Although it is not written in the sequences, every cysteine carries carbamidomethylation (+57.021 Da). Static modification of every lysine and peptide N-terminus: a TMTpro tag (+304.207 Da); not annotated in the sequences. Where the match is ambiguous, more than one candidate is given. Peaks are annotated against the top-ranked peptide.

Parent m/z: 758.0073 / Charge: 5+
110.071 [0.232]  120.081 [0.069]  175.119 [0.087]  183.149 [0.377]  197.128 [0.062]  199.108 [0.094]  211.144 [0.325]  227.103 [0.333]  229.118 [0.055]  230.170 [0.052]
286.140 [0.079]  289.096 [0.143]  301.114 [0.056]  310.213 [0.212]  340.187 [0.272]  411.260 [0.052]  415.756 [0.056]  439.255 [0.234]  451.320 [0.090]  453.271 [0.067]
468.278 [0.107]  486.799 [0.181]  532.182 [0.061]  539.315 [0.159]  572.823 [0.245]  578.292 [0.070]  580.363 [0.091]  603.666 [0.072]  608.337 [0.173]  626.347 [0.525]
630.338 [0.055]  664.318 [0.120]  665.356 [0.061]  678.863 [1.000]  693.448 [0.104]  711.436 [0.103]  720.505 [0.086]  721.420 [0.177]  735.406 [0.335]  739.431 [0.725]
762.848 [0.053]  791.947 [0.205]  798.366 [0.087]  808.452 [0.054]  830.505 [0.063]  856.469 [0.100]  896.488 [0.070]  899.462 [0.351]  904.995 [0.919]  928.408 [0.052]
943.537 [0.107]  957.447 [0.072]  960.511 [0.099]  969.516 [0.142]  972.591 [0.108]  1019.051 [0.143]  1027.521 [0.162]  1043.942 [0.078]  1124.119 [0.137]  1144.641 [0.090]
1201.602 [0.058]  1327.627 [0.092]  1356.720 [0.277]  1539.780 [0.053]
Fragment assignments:
mz,ion
110.071,imm H
175.119,y(1)
183.149,internal PI-28
197.128,internal VP
199.108,internal EP-28
211.144,internal PI
227.103,internal EP
229.118,internal VE
286.140,internal N(deam)GI
289.096,internal CQ
301.114,internal QN(deam)G
310.213,internal IVP
340.187,internal PEI
439.255,internal PIVE
453.271,internal PEIL
468.278,b(1)
486.799,y(5)^2+
532.182,internal CQQN(deam)
539.315,b(2)
572.823,y(7)^2+
603.666,y(13)^3+
608.337,b(3)-18
626.347,b(3)
630.338,y(8)^2+
678.863,y(9)^2+
711.436,a(4)
720.505,y(3)
721.420,b(4)-18
735.406,y(10)^2+
739.431,b(4)
791.947,y(11)^2+
856.469,y(12)^2+
896.488,y(13)-17^2+
899.462,b(5)
904.995,y(13)^2+
960.511,y(14)-18^2+
969.516,y(14)^2+
972.591,y(5)
1019.051,y(15)^2+
1027.521,b(6)
1124.119,y(17)^2+
1144.641,y(7)
1327.627,b(9)
1356.720,y(9)
1539.780,b(11)
Putative IDs:
1) YASICQQN(deam)GIVPIVEPEILPDGDHDLKR (0.95)
Elemental formula: C155[13C]14H271N39[15N]4O52S
Calculated mass: 3784.9955 Da
Bond coverage: 20 of 27
Precursor neutral mass: 3785.000 Da
Stretches of unproven order: Q7-G9, I10-V11, P12-I13, G22-D23, H24-D25, L26-K27

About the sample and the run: Species in the dataset: Acyrthosiphon pisum and Mus musculus. The study introduces SDC-ACE, an enrichment method for S-palmitoylated peptides based on their co-precipitation with sodium deoxycholate under acidic conditions. It is applied to mouse brain, to six mouse tissues compared by TMTpro labelling, and to brains of diabetic db/db mice versus wild type. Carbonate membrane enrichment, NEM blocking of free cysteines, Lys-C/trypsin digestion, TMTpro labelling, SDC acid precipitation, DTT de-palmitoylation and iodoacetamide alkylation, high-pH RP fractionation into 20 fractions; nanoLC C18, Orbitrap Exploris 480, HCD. Conditions of this sample: material: tissue membrane protein fraction (pooled TMT mix of six tissues); tmt channels: kidney, heart, brain, liver, brown adipose tissue, white adipose tissue (2 replicates each), tissue mixture; extract: SDC-ACE enriched de-palmitoylated peptides; method: TMTpro labelling, high pH RP fractionation, Orbitrap Exploris 480, HCD; fraction: high pH fraction 04. Protease used: trypsin. Fragmentation used: HCD.